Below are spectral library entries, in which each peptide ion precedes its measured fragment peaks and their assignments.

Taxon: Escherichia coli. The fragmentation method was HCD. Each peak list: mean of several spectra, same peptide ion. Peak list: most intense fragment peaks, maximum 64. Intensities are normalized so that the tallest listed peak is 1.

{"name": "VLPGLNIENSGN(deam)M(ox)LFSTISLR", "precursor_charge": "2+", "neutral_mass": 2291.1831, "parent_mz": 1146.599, "peak_list": [[115.61,0.050],[129.10,0.130],[155.08,0.083,"internal-PG"],[175.12,0.138,"y1"],[185.17,0.065,"a2"],[240.17,0.046],[288.20,0.048,"y2"],[303.44,0.336],[367.23,0.072,"b4"],[375.23,0.230,"y3"],[382.21,0.170,"internal-PGLN"],[589.37,0.063,"y5"],[624.33,0.105,"internal-PGLNIE"],[676.40,0.146,"y6"],[823.46,0.101,"y7"],[936.55,0.078,"y8"],[997.45,0.069],[1000.01,0.076],[1008.52,0.376,"y19-CH4SO^2"],[1019.58,0.090,"y9-CH4SO"],[1031.52,0.077,"y19-H2O^2"],[1032.01,0.177,"y19-NH3^2"],[1040.52,1.000,"y19^2"],[1083.58,0.122,"y9"],[1138.07,0.080,"precursor-NH3^2"],[1198.60,0.084,"y10"],[1255.64,0.116,"y11"],[1342.66,0.107,"y12"],[1456.71,0.111,"y13"],[1521.75,0.067,"y14-CH4SO"],[1585.75,0.114,"y14"]]}
Conf.: secure, 99%

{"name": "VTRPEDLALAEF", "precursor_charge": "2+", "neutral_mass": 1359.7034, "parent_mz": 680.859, "peak_list": [[102.06,0.181,"E immonium"],[104.05,0.087],[110.07,0.269],[120.08,0.691,"F immonium"],[124.70,0.160],[124.72,0.136],[124.72,0.381],[124.73,0.382],[124.74,0.382],[124.75,0.522],[124.76,0.347],[124.77,0.230],[124.77,0.373],[124.78,0.163],[124.79,0.231],[124.80,0.103],[129.10,0.152],[133.09,0.131],[136.08,0.133],[143.12,0.145],[157.13,0.140],[166.09,0.476,"y1"],[173.09,0.182],[175.12,0.185],[185.16,0.104],[201.09,0.519],[204.13,0.092],[219.08,0.099],[227.10,0.129],[228.13,0.147],[231.11,0.259],[233.13,0.349],[261.12,0.121],[274.19,0.118],[277.12,0.763,"y2-H2O"],[290.12,0.120],[301.77,0.246],[301.79,0.375],[348.15,0.108,"y3-H2O"],[403.20,0.190],[461.24,0.107,"y4-H2O"],[499.01,0.147],[573.31,0.660],[630.36,0.092],[686.39,0.401],[698.35,0.207,"b6"],[729.43,0.163],[785.46,0.121],[803.41,0.157],[811.43,0.204,"b7"],[854.47,0.098,"a8"],[882.47,1.000,"b8"],[886.50,0.239],[929.54,0.253],[967.55,0.226,"a9"],[987.52,0.116],[995.55,0.512,"b9"],[1038.59,0.167,"a10"],[1066.59,0.386,"b10"],[1142.46,0.161],[1195.63,0.106,"b11"],[1196.63,0.107,"b11 13C"],[1222.63,0.090],[1255.55,0.114]]}
Conf.: secure, 99%

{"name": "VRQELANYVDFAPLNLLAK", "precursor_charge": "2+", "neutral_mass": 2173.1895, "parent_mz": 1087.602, "peak_list": [[159.09,0.053],[169.13,0.072],[175.12,0.109],[183.15,0.273,"internal-PL-CO"],[197.13,0.083],[200.14,0.055,"y2-H2O"],[211.14,0.161,"internal-PL"],[217.13,0.060],[218.15,0.172,"y2"],[229.16,0.067],[245.13,0.070],[267.08,0.054],[268.17,0.182],[296.20,0.058],[297.19,0.057],[325.19,0.283,"internal-PLN"],[331.24,0.115,"y3"],[360.19,0.087],[365.22,0.058],[438.27,0.187,"internal-PLNL"],[444.32,0.054,"y4"],[517.26,0.369],[558.37,0.084,"y5"],[566.82,0.125],[609.32,0.055],[616.33,0.058],[654.20,0.068],[659.31,0.087],[697.40,0.076,"b6"],[703.86,0.064,"b12^2"],[724.37,0.061],[768.50,0.204,"y7"],[787.41,0.053],[811.45,0.063,"b7"],[837.45,0.076],[839.54,0.066,"y8"],[865.96,0.054,"b15^2"],[922.49,0.280,"b16^2"],[936.52,0.057],[974.52,0.102,"b8"],[986.61,0.116,"y9"],[1021.50,0.055],[1070.49,0.061],[1073.58,0.131,"b9"],[1078.57,0.059],[1079.08,0.105,"precursor-NH3^2"],[1101.63,0.056,"y10"],[1121.62,0.054],[1132.64,0.440],[1188.61,0.348,"b10"],[1217.62,0.156],[1304.65,0.146],[1335.67,0.147,"b11"],[1378.71,0.123,"a12"],[1406.71,0.783,"b12"],[1417.74,0.059],[1512.88,1.000],[1588.86,0.061,"a14"],[1605.78,0.085],[1616.85,0.085,"b14"],[1730.90,0.066,"b15"],[1815.98,0.059,"a16"],[1843.99,0.078,"b16"],[1957.05,0.083,"b17"]]}
Conf.: secure, 99%